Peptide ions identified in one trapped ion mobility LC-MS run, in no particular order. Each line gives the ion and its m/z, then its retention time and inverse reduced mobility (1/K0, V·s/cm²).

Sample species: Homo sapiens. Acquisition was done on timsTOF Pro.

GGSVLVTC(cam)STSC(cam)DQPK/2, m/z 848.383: 33.7 min, 1/K0 1.070
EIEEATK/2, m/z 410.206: 11.2 min, 1/K0 0.794
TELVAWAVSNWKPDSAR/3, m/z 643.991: 71.4 min, 1/K0 0.882
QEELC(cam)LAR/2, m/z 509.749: 33.7 min, 1/K0 0.852
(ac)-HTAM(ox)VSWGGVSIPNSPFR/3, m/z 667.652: 67.0 min, 1/K0 0.839
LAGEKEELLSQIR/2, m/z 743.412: 46.0 min, 1/K0 1.030
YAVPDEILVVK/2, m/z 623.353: 67.7 min, 1/K0 0.927
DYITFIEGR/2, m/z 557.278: 67.5 min, 1/K0 0.887
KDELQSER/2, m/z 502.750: 0.3 min, 1/K0 0.828
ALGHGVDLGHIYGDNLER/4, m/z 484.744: 52.2 min, 1/K0 0.862
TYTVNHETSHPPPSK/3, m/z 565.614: 16.7 min, 1/K0 0.880
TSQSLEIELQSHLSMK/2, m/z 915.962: 63.3 min, 1/K0 1.187
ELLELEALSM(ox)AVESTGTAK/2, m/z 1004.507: 91.2 min, 1/K0 1.167
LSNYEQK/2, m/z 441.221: 7.8 min, 1/K0 0.789
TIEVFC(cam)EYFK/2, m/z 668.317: 73.2 min, 1/K0 0.977
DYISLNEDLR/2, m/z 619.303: 58.6 min, 1/K0 0.920
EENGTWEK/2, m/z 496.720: 15.1 min, 1/K0 0.822
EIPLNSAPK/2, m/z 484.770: 32.4 min, 1/K0 0.832
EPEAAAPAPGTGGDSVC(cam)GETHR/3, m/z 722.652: 30.4 min, 1/K0 0.970
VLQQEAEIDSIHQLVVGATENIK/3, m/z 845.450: 85.0 min, 1/K0 1.087
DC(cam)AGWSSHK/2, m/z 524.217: 11.0 min, 1/K0 0.833
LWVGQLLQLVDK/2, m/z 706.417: 101.6 min, 1/K0 1.000
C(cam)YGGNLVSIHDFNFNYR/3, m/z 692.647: 70.0 min, 1/K0 0.900
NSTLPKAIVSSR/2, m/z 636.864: 67.0 min, 1/K0 0.912
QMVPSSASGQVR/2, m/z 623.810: 32.7 min, 1/K0 0.901
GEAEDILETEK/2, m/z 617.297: 41.5 min, 1/K0 0.917